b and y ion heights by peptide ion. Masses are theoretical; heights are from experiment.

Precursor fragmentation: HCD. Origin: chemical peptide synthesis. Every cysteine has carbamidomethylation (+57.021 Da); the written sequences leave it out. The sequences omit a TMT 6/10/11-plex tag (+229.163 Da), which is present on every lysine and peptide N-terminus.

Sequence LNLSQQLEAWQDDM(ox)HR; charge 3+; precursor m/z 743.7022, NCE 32
- 175.119 | 15 y1
- 287.624 | 2 y4++
- 312.178 | 8 y2
- 343.254 | 6 b1
- 345.137 | 1 y5++
- 409.167 | 6 y6++
- 459.213 | 14 y3
- 502.206 | 22 y7++
- 537.725 | 14 y8++
- 570.381 | 59 b3
- 574.240 | 16 y4
- 602.246 | 7 y9++
- 657.413 | 59 b4
- 658.788 | 5 y10++
- 689.267 | 39 y5
- 785.472 | 66 b5
- 817.326 | 58 y6
- 913.530 | 100 b6
- 1003.405 | 52 y7
- 1026.615 | 20 b7
- 1027.994 | 2 b15++
- 1074.442 | 48 y8
- 1155.657 | 25 b8
- 1203.485 | 39 y9
- 1226.694 | 36 b9
- 1316.569 | 14 y10
- 1412.774 | 3 b10
- 1444.627 | 3 y11

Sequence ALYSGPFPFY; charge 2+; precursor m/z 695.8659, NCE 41
- 182.081 | 5 y1
- 301.207 | 34 b1
- 329.150 | 21 y2
- 414.291 | 51 b2
- 426.202 | 9 y3
- 577.355 | 35 b3
- 664.387 | 35 b4
- 721.408 | 100 b5
- 818.461 | 8 b6
- 965.529 | 16 b7

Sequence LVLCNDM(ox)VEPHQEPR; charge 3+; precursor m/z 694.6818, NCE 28
- 175.119 | 5 y1
- 272.172 | 77 y2
- 333.670 | 15 y5++
- 343.254 | 9 b1
- 382.196 | 57 y6++
- 401.214 | 10 y3
- 442.323 | 27 b2
- 446.717 | 4 y7++
- 496.251 | 3 y8++
- 529.273 | 20 y4
- 555.407 | 39 b3
- 569.769 | 9 y9++
- 627.283 | 2 y10++
- 666.332 | 10 y5
- 715.437 | 21 b4
- 763.385 | 100 y6
- 777.386 | 6 b11++
- 820.861 | 1 y13++
- 829.480 | 7 b5
- 841.416 | 5 b12++
- 892.427 | 25 y7
- 905.937 | 14 b13++
- 944.507 | 25 b6
- 991.496 | 11 y8
- 1091.543 | 10 b7
- 1190.611 | 3 b8
- 1319.654 | 7 b9

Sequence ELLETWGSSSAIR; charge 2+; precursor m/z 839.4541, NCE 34
- 175.119 | 70 y1
- 288.203 | 4 y2
- 359.213 | 100 b1
- 446.272 | 6 y4
- 472.297 | 74 b2
- 533.304 | 8 y5
- 585.381 | 49 b3
- 620.336 | 8 y6
- 677.358 | 33 y7
- 714.424 | 74 b4
- 815.471 | 60 b5
- 863.437 | 32 y8
- 964.485 | 60 y9
- 1001.551 | 16 b6
- 1058.572 | 12 b7
- 1093.527 | 51 y10
- 1145.604 | 10 b8
- 1206.611 | 44 y11
- 1232.636 | 6 b9
- 1319.695 | 58 y12
- 1390.705 | 13 b11
- 1503.789 | 13 b12

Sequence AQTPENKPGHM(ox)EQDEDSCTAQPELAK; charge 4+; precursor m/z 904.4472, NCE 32
- 301.207 | 2 b1
- 376.276 | 16 y1
- 393.750 | 20 y5++
- 429.266 | 2 b2
- 447.313 | 24 y2
- 530.314 | 5 b3
- 560.397 | 21 y3
- 614.359 | 26 b7++
- 641.665 | 2 b13+++
- 680.007 | 6 b14+++
- 689.440 | 8 y4
- 691.396 | 3 b9++
- 723.021 | 5 b15+++
- 756.409 | 3 b5
- 759.925 | 10 b10++
- 761.364 | 11 b16+++
- 786.492 | 100 y5
- 790.374 | 7 b17+++
- 833.443 | 5 b11++
- 843.718 | 7 b18+++
- 877.400 | 10 b19+++
- 897.964 | 2 b12++
- 901.079 | 9 b20+++
- 914.551 | 6 y6
- 943.766 | 13 b21+++
- 961.993 | 4 b13++
- 985.588 | 4 y7
- 1019.507 | 6 b14++
- 1084.028 | 4 b15++
- 1141.542 | 8 b16++
- 1185.058 | 4 b17++
- 1227.710 | 2 b7
- 1315.597 | 2 b19++
- 1351.115 | 6 b20++
- 1415.145 | 8 b21++

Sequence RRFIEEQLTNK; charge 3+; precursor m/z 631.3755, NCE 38
- 271.690 | 18 b2++
- 376.276 | 66 y1
- 386.271 | 12 b1
- 466.287 | 49 b5++
- 490.319 | 57 y2
- 530.809 | 66 b6++
- 591.366 | 100 y3
- 594.838 | 42 b7++
- 651.380 | 13 b8++
- 701.904 | 5 b9++
- 704.450 | 43 y4
- 753.927 | 18 y10++
- 758.925 | 16 b10++
- 832.509 | 41 y5
- 961.552 | 16 y6
- 1090.594 | 7 y7